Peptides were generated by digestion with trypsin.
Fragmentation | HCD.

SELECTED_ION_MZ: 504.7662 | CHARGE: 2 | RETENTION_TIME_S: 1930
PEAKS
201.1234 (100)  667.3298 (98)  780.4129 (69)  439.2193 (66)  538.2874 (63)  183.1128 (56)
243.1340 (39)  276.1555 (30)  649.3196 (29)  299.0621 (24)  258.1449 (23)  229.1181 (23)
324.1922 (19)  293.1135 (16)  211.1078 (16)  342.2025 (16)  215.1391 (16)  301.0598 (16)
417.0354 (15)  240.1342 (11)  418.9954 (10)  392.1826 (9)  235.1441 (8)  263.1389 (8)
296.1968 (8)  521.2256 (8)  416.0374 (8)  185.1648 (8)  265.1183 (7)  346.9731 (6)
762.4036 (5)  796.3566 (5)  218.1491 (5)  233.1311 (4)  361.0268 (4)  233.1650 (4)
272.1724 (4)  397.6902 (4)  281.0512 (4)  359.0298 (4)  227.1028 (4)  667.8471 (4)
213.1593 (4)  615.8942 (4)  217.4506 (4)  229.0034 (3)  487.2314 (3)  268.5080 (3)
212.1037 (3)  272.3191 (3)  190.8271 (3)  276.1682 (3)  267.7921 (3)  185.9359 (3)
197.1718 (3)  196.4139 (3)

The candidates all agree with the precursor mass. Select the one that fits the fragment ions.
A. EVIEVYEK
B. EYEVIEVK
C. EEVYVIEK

Answer: A

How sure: 99%
Peak assignments:
| m/z | ion |
|---|---|
| 185.1648 | internal VI-CO |
| 201.1234 | a2 |
| 211.1078 | b2-H2O |
| 213.1593 | internal VI |
| 215.1391 | internal IE-CO |
| 229.1181 | b2 |
| 235.1441 | internal VY-CO |
| 243.1340 | internal IE |
| 258.1449 | y2-H2O |
| 263.1389 | internal VY |
| 265.1183 | internal YE-CO |
| 276.1555 | y2 |
| 293.1135 | internal YE |
| 324.1922 | b3-H2O |
| 342.2025 | b3 |
| 392.1826 | internal EVY |
| 439.2193 | y3 |
| 521.2256 | internal EVYE |
| 538.2874 | y4 |
| 649.3196 | y5-H2O |
| 667.3298 | y5 |
| 762.4036 | y6-H2O |
| 780.4129 | y6 |